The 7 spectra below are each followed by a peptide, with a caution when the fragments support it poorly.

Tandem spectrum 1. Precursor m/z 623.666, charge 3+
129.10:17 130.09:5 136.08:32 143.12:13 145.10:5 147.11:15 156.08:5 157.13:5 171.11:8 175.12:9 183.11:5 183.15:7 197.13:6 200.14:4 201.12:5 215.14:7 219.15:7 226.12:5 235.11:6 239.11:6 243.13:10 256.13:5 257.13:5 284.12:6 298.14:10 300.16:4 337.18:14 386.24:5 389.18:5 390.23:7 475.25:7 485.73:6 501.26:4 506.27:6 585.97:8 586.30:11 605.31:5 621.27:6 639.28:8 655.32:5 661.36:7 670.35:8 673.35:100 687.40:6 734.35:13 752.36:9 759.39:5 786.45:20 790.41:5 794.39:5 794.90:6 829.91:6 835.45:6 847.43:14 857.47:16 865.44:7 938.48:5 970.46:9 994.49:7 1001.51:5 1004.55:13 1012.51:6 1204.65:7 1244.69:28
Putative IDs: {"IPAGYYSLFAIPE[Carbamidomethyl]KDK": "moderate"}
Measured neutral mass: 1867.976 Da
Identified fragments: y1-H2O (129.10); y1-NH3 (130.09); imm Y (136.08); y1 (147.11); SL-H2O internal (183.11); a2 (183.15); SL internal (201.12); PAG internal (226.12); PE[Carbamidomethyl]-CO internal (256.13); PE[Carbamidomethyl] internal (284.12); y5++ (337.18); PAGY internal (389.18); y3 (390.23); y15+++ (585.97); PAGYYS internal (639.28); y5 (673.35); b7-H2O (734.35); b7 (752.36); y6 (786.45); y14++ (829.91); b8-H2O (847.43); y7 (857.47); b8 (865.44); b9-H2O (994.49); y8 (1004.55); b9 (1012.51); y10 (1204.65)

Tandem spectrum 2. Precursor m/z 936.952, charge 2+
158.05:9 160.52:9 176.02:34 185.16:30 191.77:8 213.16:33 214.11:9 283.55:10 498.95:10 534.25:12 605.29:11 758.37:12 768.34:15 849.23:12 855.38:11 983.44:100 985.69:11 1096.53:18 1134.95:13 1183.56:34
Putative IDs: {"IVEAYNSIGASYANTD[Carbamidomethyl]K": "moderate"}
Measured neutral mass: 1871.889 Da
Identified fragments: a2 (185.16); b2 (213.16); y4 (534.25); y5 (605.29); y6 (768.34); y7 (855.38); y9 (983.44); y10 (1096.53); y11 (1183.56)

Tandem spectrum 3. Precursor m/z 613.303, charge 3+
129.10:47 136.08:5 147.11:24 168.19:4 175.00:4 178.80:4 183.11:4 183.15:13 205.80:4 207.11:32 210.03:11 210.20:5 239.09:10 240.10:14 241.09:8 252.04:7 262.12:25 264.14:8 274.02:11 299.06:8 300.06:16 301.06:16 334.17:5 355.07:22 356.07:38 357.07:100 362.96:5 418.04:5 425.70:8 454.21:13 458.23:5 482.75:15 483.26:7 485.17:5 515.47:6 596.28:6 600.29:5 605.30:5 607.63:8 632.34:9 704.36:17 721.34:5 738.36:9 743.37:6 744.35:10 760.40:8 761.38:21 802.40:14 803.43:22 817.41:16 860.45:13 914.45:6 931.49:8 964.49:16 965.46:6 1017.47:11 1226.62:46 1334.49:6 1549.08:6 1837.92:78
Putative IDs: {"SFKETQEQVENE[Carbamidomethyl]GKK": "weak", "SFKETQE[Carbamidomethyl]QVENEGKK": "very weak", "SFKETQEQVENEGK[Carbamidomethyl]K": "very weak"}
The doubt is over which residue is modified.
Measured neutral mass: 1836.887 Da
Identified fragments (best match): y1-H2O (129.10); y1 (147.11); a2 (207.11); b7++ (425.70); precursor-NH3+++ (607.63); y5 (632.34); b6 (721.34); y12++ (738.36); y6-H2O (743.37); y6-NH3 (744.35); y6 (761.38); y13++ (802.40); y7 (860.45)

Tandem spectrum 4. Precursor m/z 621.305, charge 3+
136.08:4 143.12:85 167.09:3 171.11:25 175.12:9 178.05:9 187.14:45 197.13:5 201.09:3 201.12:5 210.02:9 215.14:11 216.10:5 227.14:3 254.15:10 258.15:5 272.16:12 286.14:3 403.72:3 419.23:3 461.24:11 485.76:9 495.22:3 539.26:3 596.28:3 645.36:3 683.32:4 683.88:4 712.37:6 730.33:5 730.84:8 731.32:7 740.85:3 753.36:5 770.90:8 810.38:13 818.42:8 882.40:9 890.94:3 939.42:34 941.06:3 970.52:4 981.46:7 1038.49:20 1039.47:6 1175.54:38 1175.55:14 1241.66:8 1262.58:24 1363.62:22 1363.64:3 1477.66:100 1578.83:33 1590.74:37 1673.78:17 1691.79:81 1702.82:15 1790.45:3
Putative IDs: {"GITINTSHVEYE[Carbamidomethyl]TANR": "weak", "GITINTSHVE[Carbamidomethyl]YETANR": "very weak"}
The doubt is over which residue is modified.
Measured neutral mass: 1860.893 Da
Identified fragments (best match): imm Y (136.08); a2 (143.12); b2 (171.11); y1 (175.12); IT-CO internal (187.14); IT-H2O internal (197.13); IT internal (215.14); NT internal (216.10); b3-H2O (254.15); b3 (272.16); y4 (461.24); y12-H2O++ (730.33); y12-H2O++ isotope (730.84); y6 (810.38); y7 (939.42); y8 (1038.49); y9 (1175.55); y10 (1262.58); y11 (1363.62); y12 (1477.66); y13 (1590.74); y14-H2O (1673.78); y14 (1691.79)

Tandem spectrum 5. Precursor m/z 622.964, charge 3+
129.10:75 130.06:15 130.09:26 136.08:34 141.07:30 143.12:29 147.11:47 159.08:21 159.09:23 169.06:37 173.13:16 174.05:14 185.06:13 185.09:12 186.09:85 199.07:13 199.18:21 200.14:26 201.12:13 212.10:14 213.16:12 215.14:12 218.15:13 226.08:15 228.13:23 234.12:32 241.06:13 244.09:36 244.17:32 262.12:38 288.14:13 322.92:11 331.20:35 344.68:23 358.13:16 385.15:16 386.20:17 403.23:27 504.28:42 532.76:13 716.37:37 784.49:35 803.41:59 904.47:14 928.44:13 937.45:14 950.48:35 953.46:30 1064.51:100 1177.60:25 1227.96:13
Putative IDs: {"ANFNENINFSGHFS[Formyl]LK": "very weak"}
Measured neutral mass: 1865.870 Da
Identified fragments: y1-H2O (129.10); y1-NH3 (130.09); y1 (147.11); b2-NH3 (169.06); b2 (186.09); NEN internal (358.13); y4-H2O (504.28); y9++ (532.76); y6 (716.37); y7 (803.41); y8 (950.48); y9 (1064.51); y10 (1177.60)

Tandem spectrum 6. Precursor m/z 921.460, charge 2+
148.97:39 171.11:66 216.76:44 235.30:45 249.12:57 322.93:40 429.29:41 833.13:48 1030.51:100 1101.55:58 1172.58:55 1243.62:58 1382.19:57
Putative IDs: {"AVVAEEAAATEEVE[Carbamidomethyl]AAPK": "very weak", "AVVAEEAAATE[Carbamidomethyl]EVEAAPK": "very weak", "AVVAEEAAATEE[Carbamidomethyl]VEAAPK": "very weak"}
The doubt is over which residue is modified.
Measured neutral mass: 1840.905 Da
Identified fragments (best match): b2 (171.11); y9 (1030.51); y10 (1101.55); y11 (1172.58); y12 (1243.62)

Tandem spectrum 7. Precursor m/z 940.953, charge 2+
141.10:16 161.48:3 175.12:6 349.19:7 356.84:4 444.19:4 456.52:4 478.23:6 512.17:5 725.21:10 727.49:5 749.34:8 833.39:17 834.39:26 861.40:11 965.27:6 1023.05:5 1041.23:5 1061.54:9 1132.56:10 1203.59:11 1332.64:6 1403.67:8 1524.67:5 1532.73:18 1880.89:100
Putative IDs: {"[Carbamidomethyl]-KYEAEAATVTEAVNGDR": "weak", "K[Carbamidomethyl]YEAEAATVTEAVNGDR": "very weak"}
The doubt is over which residue is modified.
Measured neutral mass: 1879.891 Da
Identified fragments (best match): y1 (175.12); b2 (349.19); y4-NH3 (444.19); b3 (478.23); b6 (749.34); y8 (861.40); y11 (1132.56); y12 (1203.59); y13 (1332.64); y14 (1403.67); y15 (1532.73); precursor (1880.89)

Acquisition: The sample was obtained from Flavobacterium johnsoniae. The study asks which PorP/SprF-like shuttle proteins recognize Type B C-terminal domains (CTDs) of type IX secretion substrates in Flavobacterium johnsoniae. Strains producing sfGFP fused to various CTDs, or periplasmic sfGFP as a control, were cross-linked and anti-GFP pull-downs were analysed by label-free quantitative proteomics, with three biological replicates each injected three times. Protease: trypsin. Instrument for these spectra: Q Exactive Plus. Peaks come from MaxQuant's processed lists, in which most multiply charged fragments are given as 1+.